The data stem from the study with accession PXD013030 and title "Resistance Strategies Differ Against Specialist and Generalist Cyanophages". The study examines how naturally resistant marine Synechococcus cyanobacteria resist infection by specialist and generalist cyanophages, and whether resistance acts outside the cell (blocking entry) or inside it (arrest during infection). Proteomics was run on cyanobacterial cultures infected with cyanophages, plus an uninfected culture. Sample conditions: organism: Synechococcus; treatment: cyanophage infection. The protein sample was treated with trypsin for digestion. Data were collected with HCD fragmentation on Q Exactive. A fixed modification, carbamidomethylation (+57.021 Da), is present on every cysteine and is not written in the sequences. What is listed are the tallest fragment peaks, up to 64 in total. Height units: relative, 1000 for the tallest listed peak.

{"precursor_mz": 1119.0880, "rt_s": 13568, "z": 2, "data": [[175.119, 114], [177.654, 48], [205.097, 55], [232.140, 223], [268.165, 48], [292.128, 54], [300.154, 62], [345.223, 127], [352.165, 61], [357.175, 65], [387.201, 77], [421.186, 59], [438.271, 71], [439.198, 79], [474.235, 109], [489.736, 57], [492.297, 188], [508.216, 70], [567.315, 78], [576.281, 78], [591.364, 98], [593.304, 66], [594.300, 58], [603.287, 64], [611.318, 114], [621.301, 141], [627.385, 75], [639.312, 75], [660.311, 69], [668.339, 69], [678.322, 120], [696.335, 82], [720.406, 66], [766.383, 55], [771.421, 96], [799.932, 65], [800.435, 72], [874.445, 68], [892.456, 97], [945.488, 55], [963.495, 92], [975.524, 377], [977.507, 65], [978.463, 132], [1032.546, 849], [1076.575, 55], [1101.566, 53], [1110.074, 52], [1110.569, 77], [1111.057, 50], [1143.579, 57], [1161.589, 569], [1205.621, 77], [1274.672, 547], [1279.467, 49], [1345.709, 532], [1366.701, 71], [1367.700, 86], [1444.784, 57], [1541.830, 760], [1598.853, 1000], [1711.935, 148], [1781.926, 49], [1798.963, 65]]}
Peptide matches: {"FGFSSLGPVALEGPGTEVFLGR": "99%"}
Modified residues: none
Chemical formula: C104H157N25O30
Theoretical neutral mass: 2236.1528 Da
Bond coverage: 18 of 21
Measured neutral mass: 2236.161 Da
Fragment matches: {"y1": 175.12, "b2": 205.10, "y2": 232.14, "LGP internal": 268.17, "GFS internal": 292.13, "LEG internal": 300.15, "y3": 345.22, "b3": 352.17, "b4-H2O": 421.19, "b4": 439.20, "y4": 492.30, "b5-H2O": 508.22, "PVALEG internal": 567.32, "y5": 591.36, "a6": 611.32, "b6-H2O": 621.30, "b6": 639.31, "a7": 668.34, "b7-H2O": 678.32, "b7": 696.34, "y6": 720.41, "y15 2+": 771.42, "y16 2+": 799.93, "y16 2+ M+1": 800.44, "b9-H2O": 874.45, "b9": 892.46, "b10-H2O": 945.49, "b10": 963.50, "y9": 975.52, "y10": 1032.55, "b11": 1076.58, "p-H2O 2+": 1110.07, "p-NH3 2+": 1110.57, "y11-H2O": 1143.58, "y11": 1161.59, "b12": 1205.62, "y12": 1274.67, "y13": 1345.71, "y14": 1444.78, "y15": 1541.83, "y16": 1598.85, "y17": 1711.94, "y18-NH3": 1781.93, "y18": 1798.96}